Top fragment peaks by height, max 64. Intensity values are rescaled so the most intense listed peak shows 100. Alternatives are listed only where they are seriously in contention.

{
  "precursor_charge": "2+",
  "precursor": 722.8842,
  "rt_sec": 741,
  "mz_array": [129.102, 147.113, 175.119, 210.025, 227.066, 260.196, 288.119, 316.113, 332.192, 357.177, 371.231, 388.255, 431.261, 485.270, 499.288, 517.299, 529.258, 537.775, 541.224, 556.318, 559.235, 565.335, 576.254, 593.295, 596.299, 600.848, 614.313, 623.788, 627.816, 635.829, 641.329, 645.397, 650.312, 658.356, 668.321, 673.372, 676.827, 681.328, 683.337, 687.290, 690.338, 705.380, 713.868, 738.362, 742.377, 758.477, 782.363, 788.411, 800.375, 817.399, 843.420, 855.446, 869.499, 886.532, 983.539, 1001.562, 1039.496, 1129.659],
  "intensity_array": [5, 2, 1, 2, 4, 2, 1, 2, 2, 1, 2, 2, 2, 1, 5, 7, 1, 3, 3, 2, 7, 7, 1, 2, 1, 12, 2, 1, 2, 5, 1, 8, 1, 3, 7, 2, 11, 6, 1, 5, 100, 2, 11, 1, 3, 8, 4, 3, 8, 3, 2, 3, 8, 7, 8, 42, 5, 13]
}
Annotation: y1 (147.113), y2 (260.196), y3 (388.255), y4 (517.299), y5 (645.397), y6 (758.477), y7 (886.532), y8 (1001.562), y9 (1129.659), y9²⁺ (565.335), y10²⁺ (600.848), y11²⁺ (658.356), b3 (316.113), b5 (559.235), b6 (687.290), b7 (800.375), b9²⁺ (529.258), b10²⁺ (593.295), y1-H2O (129.102), y3-NH3 (371.231), y4-H2O (499.288), y7-NH3 (869.499), y8-H2O (983.539), y9-H2O²⁺ (556.318), b2-H2O (227.066), b5-H2O (541.224), b7-H2O (782.363), b9-H2O (1039.496), b11-NH3²⁺ (641.329), a3 (288.119), precursor-H2O²⁺ (713.868), DQL internal (357.177), KDQL internal (485.270)
Plausible peptides: {"(ac)-SDAKDQLKEQLK": "almost certain"}
PTMs: acetylation on the N-terminus; Error: -2.1 ppm; Share of listed intensity explained: 54%; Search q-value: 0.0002; Residues whose order the peaks leave open: none

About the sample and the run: This sample is of Polytomella sp. SAG 198.80 origin. Sample details: strain: SAG 198.80; material: cells; medium: HAP medium with acetate (1 gC/L); time: exponential growth phase. Digestion was done with trypsin. Run on Q Exactive HF.